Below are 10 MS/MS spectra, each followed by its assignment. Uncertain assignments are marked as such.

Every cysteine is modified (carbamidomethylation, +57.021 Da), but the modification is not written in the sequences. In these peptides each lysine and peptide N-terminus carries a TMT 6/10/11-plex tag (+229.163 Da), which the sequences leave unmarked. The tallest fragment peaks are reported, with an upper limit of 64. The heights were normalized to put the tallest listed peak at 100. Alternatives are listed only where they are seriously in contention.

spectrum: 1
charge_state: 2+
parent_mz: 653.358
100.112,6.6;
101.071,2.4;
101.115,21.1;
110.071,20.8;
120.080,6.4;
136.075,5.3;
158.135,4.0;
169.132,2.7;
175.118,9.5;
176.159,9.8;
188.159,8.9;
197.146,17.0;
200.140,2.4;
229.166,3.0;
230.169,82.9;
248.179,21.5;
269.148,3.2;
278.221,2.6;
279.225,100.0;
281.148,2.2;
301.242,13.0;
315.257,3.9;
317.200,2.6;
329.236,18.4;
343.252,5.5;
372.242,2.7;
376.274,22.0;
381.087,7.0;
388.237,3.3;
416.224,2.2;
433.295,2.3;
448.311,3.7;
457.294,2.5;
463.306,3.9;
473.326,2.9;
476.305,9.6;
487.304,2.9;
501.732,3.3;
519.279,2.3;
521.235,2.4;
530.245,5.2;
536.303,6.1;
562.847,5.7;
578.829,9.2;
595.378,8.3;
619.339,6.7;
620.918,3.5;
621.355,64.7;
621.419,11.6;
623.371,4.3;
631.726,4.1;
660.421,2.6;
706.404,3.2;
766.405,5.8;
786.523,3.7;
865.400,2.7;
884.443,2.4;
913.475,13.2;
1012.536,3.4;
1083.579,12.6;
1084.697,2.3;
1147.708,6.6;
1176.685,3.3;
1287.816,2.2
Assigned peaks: none made
Suggested sequence: no reliable match

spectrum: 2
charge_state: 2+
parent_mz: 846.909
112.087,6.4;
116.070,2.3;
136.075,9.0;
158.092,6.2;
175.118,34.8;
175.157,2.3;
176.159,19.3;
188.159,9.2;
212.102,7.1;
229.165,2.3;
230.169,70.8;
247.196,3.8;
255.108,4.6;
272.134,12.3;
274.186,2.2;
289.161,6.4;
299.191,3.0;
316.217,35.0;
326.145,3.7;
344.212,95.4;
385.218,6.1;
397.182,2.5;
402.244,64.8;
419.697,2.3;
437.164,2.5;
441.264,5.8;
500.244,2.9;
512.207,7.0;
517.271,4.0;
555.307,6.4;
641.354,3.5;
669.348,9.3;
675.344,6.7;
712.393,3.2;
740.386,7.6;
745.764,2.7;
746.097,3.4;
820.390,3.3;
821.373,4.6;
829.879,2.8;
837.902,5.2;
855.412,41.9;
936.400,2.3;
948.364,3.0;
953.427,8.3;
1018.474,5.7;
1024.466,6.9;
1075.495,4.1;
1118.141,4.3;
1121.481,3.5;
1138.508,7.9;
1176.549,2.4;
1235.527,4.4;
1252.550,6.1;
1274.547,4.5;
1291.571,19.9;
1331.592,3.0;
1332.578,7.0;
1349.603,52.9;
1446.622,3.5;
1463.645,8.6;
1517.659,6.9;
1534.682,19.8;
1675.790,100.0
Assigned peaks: [(112.087, "imm(R-NH3)"), (158.092, "y1-NH3"), (175.118, "y1"), (230.169, "cleaved tag"), (272.134, "y2-NH3"), (289.161, "y2"), (316.217, "a1"), (344.212, "b1"), (385.218, "y3-NH3"), (402.244, "y3"), (441.264, "b2"), (500.244, "y4-NH3"), (517.271, "y4"), (675.344, "y6"), (837.902, "p-H2O++"), (1018.474, "b8"), (1075.495, "b9"), (1176.549, "b10"), (1235.527, "y12-NH3"), (1252.550, "y12"), (1274.547, "b11-NH3"), (1291.571, "b11"), (1331.592, "y13-H2O"), (1332.578, "y13-NH3"), (1349.603, "y13")]
Suggested sequence: NPGVGGCM(+15.99)GTDLNR - tentative, 45%; NPGGVGCM(+15.99)GTDLNR - speculative, 25%
The order of two neighbouring residues is in doubt.

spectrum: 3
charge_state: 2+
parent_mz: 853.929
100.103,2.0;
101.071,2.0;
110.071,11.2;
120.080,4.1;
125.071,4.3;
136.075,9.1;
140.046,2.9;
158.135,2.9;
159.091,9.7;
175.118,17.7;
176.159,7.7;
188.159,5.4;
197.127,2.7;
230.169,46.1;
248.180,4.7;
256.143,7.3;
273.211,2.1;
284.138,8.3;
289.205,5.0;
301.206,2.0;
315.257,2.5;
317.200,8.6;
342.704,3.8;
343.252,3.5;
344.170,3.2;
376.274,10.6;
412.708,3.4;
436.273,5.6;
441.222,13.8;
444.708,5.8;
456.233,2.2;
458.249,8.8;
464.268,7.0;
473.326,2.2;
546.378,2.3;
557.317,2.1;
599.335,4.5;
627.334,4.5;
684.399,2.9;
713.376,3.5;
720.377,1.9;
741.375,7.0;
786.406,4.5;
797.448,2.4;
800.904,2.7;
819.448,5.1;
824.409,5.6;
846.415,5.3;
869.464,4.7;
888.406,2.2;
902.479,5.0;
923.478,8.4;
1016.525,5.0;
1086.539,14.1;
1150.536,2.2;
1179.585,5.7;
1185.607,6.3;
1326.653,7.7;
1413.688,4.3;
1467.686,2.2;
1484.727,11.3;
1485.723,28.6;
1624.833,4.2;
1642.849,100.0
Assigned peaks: [(120.080, "imm(F)"), (136.075, "imm(Y)"), (159.091, "imm(W)"), (175.118, "y1"), (230.169, "cleaved tag"), (289.205, "a1"), (317.200, "b1"), (344.170, "y2-NH3"), (436.273, "a2"), (441.222, "y3-NH3"), (458.249, "y3"), (464.268, "b2"), (557.317, "y4"), (599.335, "a3"), (627.334, "b3"), (713.376, "a4"), (720.377, "y5"), (741.375, "b4"), (819.448, "y6"), (824.409, "b5-CH4SO"), (888.406, "b5"), (902.479, "y7-CH4SO"), (923.478, "b6-CH4SO"), (1016.525, "y8-CH4SO"), (1086.539, "b7-CH4SO"), (1150.536, "b7"), (1179.585, "y9-CH4SO"), (1185.607, "b8-CH4SO"), (1326.653, "y10-CH4SO")]
Suggested sequence: SFYNM(+15.99)VYVPWR - firm, 99%
Monoisotopic mass: 1705.8489 Da | Explained intensity: 45% | Cleavages seen: 9 of 10 | Source protein: Thrombospondin (M4LY86)

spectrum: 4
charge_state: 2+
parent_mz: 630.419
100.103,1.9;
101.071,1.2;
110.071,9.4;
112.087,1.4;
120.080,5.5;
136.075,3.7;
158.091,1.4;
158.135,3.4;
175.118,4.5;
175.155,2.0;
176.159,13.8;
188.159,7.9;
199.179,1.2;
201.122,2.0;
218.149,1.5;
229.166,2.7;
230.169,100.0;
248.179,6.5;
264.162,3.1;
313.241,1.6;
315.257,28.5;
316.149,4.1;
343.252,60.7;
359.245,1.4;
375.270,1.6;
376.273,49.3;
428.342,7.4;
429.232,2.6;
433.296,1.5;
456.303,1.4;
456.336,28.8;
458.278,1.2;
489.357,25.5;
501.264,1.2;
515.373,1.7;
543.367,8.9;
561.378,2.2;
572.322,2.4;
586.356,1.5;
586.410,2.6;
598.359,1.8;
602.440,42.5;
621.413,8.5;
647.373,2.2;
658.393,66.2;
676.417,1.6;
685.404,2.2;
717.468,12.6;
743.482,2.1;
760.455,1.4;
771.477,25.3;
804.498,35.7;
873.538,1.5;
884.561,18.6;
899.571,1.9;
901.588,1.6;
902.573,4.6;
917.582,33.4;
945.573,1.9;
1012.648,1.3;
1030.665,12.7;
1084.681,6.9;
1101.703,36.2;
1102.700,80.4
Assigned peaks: [(201.122, "int. IS"), (230.169, "cleaved tag"), (315.257, "a1"), (316.149, "int. ISD"), (343.252, "b1"), (359.245, "y1-NH3"), (376.273, "y1"), (428.342, "a2"), (429.232, "int. ISDI"), (456.336, "b2"), (489.357, "y2"), (515.373, "a3"), (543.367, "b3"), (602.440, "y3"), (621.413, "p-H2O++"), (658.393, "b4"), (717.468, "y4"), (743.482, "a5"), (771.477, "b5"), (804.498, "y5"), (884.561, "b6"), (899.571, "y6-H2O"), (917.582, "y6")]
Suggested sequence: LISDILK - fair, 80%; LISDLIK - speculative, 5%; LLSDLIK - speculative, 5%
I/L variants: identical fragment masses.

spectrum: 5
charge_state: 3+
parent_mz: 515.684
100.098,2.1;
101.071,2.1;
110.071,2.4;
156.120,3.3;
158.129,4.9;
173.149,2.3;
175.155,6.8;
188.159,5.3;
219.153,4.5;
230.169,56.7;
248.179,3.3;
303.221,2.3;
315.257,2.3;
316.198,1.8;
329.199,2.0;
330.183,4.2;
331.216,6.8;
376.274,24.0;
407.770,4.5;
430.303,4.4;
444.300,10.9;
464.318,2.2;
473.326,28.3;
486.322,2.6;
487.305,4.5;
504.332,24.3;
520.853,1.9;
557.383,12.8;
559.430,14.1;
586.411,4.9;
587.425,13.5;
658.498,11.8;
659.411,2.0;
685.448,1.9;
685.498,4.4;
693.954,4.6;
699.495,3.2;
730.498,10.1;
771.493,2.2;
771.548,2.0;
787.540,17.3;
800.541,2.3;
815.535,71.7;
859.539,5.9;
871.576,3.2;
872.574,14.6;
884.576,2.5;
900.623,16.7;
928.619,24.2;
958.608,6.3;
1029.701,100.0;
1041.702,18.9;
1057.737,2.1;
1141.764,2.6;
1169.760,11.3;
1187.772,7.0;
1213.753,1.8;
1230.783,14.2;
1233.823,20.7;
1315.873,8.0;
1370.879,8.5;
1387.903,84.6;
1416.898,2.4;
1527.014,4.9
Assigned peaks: [(101.071, "imm(Q)"), (230.169, "cleaved tag"), (376.274, "y1"), (486.322, "y2-H2O"), (487.305, "y2-NH3"), (504.332, "y2"), (559.430, "a1"), (587.425, "b1"), (658.498, "a2"), (730.498, "y4"), (787.540, "a3"), (815.535, "b3"), (859.539, "y5"), (900.623, "a4"), (928.619, "b4"), (958.608, "y6"), (1041.702, "b5"), (1141.764, "a6"), (1169.760, "b6")]
Suggested sequence: KVEILQK - good, 95%
Monoisotopic mass: 1544.0270 Da | Explained intensity: 45% | Cleavages seen: 6 of 6 | Source protein: Uncharacterized protein (NEMVEDRAFT_v1g239814, A7RPN4)

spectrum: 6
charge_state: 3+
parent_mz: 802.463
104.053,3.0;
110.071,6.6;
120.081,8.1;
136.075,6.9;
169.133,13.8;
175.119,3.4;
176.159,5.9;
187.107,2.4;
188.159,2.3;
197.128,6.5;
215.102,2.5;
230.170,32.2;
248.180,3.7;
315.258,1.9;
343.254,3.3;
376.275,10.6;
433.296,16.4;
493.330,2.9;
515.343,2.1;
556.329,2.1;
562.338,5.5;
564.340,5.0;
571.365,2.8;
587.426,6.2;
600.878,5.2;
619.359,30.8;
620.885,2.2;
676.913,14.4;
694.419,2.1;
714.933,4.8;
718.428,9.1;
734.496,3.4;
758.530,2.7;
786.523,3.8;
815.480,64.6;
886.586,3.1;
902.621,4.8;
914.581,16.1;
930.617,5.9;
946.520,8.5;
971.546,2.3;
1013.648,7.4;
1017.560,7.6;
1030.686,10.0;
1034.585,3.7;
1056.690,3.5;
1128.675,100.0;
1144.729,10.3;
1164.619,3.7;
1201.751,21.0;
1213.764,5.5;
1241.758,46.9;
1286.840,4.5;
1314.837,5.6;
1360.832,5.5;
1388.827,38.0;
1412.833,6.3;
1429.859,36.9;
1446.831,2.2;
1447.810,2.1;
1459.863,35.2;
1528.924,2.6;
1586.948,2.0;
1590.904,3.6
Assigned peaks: none made
Suggested sequence: no peptide assigned

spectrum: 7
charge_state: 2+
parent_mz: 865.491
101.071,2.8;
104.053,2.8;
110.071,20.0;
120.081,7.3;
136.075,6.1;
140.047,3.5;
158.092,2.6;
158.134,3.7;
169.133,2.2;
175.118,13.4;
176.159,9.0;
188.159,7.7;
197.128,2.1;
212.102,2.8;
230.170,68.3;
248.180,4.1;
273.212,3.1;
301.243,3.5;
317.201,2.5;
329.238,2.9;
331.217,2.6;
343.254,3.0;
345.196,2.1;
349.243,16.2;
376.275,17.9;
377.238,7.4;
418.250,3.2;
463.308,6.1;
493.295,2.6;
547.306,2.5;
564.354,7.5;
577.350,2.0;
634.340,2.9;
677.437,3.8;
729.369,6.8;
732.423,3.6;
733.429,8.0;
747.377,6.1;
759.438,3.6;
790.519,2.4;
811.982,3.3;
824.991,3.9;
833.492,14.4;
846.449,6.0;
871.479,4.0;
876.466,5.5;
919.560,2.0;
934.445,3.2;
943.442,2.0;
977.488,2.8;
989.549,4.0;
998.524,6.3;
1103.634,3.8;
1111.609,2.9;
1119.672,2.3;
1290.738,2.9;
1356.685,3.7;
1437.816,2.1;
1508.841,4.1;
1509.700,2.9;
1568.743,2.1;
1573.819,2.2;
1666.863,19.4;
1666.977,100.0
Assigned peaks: [(104.053, "imm(M)"), (120.081, "imm(F)"), (230.170, "cleaved tag"), (349.243, "a1"), (376.275, "y1"), (377.238, "b1"), (463.308, "y2"), (547.306, "b3-CH4SO"), (564.354, "y3"), (634.340, "b4-CH4SO"), (677.437, "y4"), (790.519, "y5"), (833.492, "p-CH4SO++"), (876.466, "b6-CH4SO"), (919.560, "y6"), (989.549, "b7-CH4SO"), (1119.672, "y8")]
Suggested sequence: FM(+15.99)SSIEIITSK - good, 90%
Monoisotopic mass: 1728.9738 Da | Explained intensity: 36% | Cleavages seen: 8 of 10 | Source protein: Calx-beta domain-containing protein (NEMVEDRAFT_v1g239709, A7RP49)

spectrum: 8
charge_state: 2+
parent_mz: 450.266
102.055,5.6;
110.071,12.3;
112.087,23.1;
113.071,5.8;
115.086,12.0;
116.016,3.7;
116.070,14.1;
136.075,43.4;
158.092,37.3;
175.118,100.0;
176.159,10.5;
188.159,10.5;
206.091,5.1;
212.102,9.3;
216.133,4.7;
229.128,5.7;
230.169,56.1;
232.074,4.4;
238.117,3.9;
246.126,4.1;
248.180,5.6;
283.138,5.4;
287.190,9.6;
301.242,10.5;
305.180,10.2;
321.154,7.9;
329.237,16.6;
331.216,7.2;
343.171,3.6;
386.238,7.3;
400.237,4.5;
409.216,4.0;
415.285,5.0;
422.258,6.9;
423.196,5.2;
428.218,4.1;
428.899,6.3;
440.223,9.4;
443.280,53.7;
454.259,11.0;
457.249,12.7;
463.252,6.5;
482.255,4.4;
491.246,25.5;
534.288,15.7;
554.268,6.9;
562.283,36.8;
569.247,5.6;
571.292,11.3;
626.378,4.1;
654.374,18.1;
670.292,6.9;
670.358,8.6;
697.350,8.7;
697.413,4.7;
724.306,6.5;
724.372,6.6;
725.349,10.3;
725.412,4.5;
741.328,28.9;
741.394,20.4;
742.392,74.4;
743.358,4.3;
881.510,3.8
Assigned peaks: none made
Suggested sequence: no reliable match

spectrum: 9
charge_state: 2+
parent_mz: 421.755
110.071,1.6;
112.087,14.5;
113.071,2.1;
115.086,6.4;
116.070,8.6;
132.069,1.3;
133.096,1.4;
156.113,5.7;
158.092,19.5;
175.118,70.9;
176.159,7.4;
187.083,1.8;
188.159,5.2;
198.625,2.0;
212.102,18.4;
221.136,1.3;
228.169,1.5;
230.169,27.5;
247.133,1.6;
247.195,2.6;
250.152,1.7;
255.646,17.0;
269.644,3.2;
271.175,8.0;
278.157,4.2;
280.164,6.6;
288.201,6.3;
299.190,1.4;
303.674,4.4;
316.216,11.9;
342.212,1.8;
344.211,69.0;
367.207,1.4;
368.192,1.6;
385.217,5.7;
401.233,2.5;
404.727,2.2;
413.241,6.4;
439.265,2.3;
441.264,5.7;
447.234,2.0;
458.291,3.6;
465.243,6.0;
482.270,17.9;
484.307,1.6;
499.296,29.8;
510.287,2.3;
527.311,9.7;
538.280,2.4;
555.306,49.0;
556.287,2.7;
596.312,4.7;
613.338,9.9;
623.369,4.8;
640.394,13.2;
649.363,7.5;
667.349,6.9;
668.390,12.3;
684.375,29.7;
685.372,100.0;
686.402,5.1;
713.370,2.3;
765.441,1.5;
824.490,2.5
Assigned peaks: none made
Suggested sequence: unknown

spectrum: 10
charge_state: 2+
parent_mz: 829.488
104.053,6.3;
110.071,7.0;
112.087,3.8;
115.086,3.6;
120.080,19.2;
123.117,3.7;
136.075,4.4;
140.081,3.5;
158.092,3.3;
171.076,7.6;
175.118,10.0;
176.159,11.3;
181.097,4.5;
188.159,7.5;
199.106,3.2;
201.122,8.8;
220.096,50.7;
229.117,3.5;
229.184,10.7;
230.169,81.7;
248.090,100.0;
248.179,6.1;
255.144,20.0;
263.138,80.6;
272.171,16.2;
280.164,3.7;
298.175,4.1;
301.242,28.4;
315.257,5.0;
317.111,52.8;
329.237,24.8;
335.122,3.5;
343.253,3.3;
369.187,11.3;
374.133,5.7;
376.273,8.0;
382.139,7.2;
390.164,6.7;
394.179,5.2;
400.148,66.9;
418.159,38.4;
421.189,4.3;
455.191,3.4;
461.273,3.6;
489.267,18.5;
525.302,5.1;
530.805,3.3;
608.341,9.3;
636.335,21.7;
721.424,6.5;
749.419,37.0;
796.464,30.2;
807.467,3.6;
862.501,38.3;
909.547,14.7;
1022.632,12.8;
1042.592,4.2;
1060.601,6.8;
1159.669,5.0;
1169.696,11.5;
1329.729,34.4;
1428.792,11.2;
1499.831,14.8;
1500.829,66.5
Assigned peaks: [(112.087, "imm(R-NH3)"), (120.080, "imm(F)"), (158.092, "y1-NH3"), (175.118, "y1"), (230.169, "cleaved tag"), (255.144, "y2-NH3"), (272.171, "y2"), (280.164, "int. PTV-H2O"), (298.175, "int. PTV"), (301.242, "a1"), (329.237, "b1"), (369.187, "y3-NH3"), (421.189, "int. CFL"), (461.273, "a2"), (489.267, "b2"), (525.302, "int. PTVLN"), (608.341, "a3"), (636.335, "b3"), (721.424, "a4"), (749.419, "b4"), (796.464, "y7"), (862.501, "b5"), (909.547, "y8"), (1022.632, "y9"), (1042.592, "b7-H2O"), (1060.601, "b7"), (1159.669, "b8"), (1169.696, "y10"), (1329.729, "y11")]
Suggested sequence: VCFLLPTVLNPR - firm, 99%
Monoisotopic mass: 1656.9588 Da | Explained intensity: 44% | Cleavages seen: 9 of 11 | Source protein: von Willebrand factor A domain-containing protein 5A (NEMVEDRAFT_v1g92763, A7RTF3)

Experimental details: The analysed material came from Nematostella vectensis. The sample was digested using trypsin. MS used: Q Exactive.